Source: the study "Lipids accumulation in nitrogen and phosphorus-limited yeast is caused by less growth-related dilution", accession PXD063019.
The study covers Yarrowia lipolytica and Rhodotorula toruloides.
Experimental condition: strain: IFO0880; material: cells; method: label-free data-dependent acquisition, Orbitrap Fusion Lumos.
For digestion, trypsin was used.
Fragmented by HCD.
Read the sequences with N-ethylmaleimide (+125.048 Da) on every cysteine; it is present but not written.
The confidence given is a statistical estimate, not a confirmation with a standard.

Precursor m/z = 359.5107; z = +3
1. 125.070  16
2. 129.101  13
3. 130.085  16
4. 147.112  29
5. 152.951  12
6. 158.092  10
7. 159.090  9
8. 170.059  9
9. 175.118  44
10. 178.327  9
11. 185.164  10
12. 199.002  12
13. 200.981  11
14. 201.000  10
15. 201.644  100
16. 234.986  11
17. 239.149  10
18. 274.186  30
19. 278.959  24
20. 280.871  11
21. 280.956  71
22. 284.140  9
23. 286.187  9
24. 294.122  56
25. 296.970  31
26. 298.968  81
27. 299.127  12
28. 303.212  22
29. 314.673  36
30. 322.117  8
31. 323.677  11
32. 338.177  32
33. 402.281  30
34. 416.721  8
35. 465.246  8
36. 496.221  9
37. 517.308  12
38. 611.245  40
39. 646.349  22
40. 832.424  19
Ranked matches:
1) M(+15.99)PWEDVRK - very high, 99%
Modified residues: oxidation on M1; Elemental formula: C47H73N13O14S; Share of listed intensity explained: 45%; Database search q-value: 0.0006; Measured neutral mass: 1075.510 Da; Order not fixed by the main ion series: none
Fragment annotation: 129.101 (y1-H2O), 130.085 (y1-NH3), 147.112 (y1), 159.090 (Imm-W), 201.644 (y3++), 286.187 (y2-NH3), 303.212 (y2), 314.673 (y5-H2O++), 323.677 (y5++), 338.177 (precursor-CH4SO+++), 402.281 (y3), 416.721 (y6++), 465.246 (y7++), 517.308 (y4), 611.245 (b5-CH4SO), 646.349 (y5), 832.424 (y6)